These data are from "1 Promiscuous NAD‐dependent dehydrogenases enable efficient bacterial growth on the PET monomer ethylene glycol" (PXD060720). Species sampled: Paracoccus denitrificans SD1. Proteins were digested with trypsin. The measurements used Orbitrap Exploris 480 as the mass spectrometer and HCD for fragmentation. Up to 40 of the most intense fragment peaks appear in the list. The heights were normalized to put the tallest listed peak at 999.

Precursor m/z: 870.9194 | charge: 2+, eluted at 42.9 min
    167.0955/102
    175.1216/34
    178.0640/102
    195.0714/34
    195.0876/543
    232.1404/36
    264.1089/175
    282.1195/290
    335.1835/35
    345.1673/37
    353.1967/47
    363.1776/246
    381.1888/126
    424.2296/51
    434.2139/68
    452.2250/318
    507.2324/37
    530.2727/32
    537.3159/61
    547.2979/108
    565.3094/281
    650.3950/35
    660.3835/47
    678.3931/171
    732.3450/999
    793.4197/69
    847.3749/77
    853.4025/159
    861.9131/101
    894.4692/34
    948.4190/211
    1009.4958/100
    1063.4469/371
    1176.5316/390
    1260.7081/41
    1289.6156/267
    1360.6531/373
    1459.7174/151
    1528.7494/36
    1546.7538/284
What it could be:
1. GHSVALLDTDPQGSMGR (prob. 0.99)
Modified residues: none
Calculated mass: 1739.8261 Da
Error: -1.1 ppm
Explained intensity: 93%
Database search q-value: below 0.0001
Neutral mass: 1739.824 Da
Order not shown by the fragments: G1-H2, P11-Q12, G13-S14
Matched peaks:
    167.0955/102 = a2
    175.1216/34 = y1
    178.0640/102 = ?
    195.0714/34 = ?
    195.0876/543 = b2
    232.1404/36 = y2
    264.1089/175 = b3-18
    282.1195/290 = b3
    335.1835/35 = ?
    345.1673/37 = y3-18
    353.1967/47 = ?
    363.1776/246 = y3
    381.1888/126 = b4
    424.2296/51 = a5
    434.2139/68 = b5-18
    452.2250/318 = b5
    507.2324/37 = y5
    530.2727/32 = ?
    537.3159/61 = a6
    547.2979/108 = b6-18
    565.3094/281 = b6
    650.3950/35 = a7
    660.3835/47 = b7-18
    678.3931/171 = b7
    732.3450/999 = y7
    793.4197/69 = b8
    847.3749/77 = y8
    853.4025/159 = ?
    861.9131/101 = prec-18^2
    894.4692/34 = b9
    948.4190/211 = y9
    1009.4958/100 = b10
    1063.4469/371 = y10
    1176.5316/390 = y11
    1260.7081/41 = ?
    1289.6156/267 = y12
    1360.6531/373 = y13
    1459.7174/151 = y14
    1528.7494/36 = y15-18
    1546.7538/284 = y15